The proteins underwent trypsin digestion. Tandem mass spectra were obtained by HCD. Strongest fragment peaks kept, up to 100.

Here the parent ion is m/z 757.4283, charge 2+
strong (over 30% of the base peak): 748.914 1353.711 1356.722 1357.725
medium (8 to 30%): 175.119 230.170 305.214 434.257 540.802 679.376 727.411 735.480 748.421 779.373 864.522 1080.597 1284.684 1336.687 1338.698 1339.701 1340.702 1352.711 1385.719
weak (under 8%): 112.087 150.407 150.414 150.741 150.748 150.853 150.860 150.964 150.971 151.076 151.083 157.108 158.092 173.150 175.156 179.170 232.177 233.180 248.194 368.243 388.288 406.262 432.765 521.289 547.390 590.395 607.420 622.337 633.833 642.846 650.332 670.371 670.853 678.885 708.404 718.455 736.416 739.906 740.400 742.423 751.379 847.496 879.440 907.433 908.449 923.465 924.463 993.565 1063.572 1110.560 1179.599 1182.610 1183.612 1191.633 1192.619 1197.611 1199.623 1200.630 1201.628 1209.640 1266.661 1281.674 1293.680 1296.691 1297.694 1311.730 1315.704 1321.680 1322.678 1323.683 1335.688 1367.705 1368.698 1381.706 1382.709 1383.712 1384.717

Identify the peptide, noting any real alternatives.
[TMTpro]-ESEEQK[TMTpro]R
Estimated confidence: 0.99
Alternatives: -

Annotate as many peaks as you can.
- prec-17^2, 748.91
- y1, 175.12
- y6, 1080.60
- y3, 735.48
- b1, 434.26
- y4, 864.52
- y6^2, 540.80
- prec-18^2, 748.42
- whole tag, 305.21
- b4, 779.37
- b3, 650.33
- b5, 907.43
- a1, 406.26
- y4^2, 432.77
- y2, 607.42
- b6^2, 670.37
- y5, 993.57
- y3-17, 718.46
- b2, 521.29
- immonium R-17, 112.09
- y6-17, 1063.57
- y4-17, 847.50
- y2-17, 590.40
- a3, 622.34
- a4, 751.38
- a5, 879.44
- y1-18, 157.11
- y1-17, 158.09

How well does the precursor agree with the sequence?
The m/z should be 757.4269 in theory, so the error is +1.8 ppm.

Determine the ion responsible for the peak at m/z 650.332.
The signal at m/z 650.332 corresponds to b3, namely the first 3 residues (ESE), charge 1+.

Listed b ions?
b1, b2, b3, b4, b5 and b6.

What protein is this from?
Glutamate dehydrogenase 2, mitochondrial (GLUD2, P49448, Homo sapiens), residues 93 to 99; it is shared, with other genes numbering 1.